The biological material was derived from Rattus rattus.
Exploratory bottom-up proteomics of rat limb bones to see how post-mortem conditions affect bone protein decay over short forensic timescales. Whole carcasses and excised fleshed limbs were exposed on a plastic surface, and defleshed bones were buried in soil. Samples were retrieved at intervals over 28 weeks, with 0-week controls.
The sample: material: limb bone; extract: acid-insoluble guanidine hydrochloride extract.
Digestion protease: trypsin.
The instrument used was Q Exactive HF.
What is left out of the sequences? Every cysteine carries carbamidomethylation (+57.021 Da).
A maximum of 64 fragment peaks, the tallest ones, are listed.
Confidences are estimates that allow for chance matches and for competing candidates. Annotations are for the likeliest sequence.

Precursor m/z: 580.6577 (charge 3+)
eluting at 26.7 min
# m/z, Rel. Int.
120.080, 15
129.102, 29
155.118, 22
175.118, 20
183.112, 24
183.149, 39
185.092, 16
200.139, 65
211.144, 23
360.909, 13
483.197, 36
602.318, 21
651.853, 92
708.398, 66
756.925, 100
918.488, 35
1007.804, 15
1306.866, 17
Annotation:
175.12,y1 +R
918.49,y8
602.32,y10^2+ +ER
651.85,y11^2+ +V
708.40,y12^2+ +I
756.93,y13^2+ +P
200.14,a2
183.15,int(LP-28)
211.14,int(LP)
Assignment: NLPIVERPVCKASTR, probability 0.70 or NLPLVERPVCKASTR, probability 0.20
Observed mass: 1738.951 Da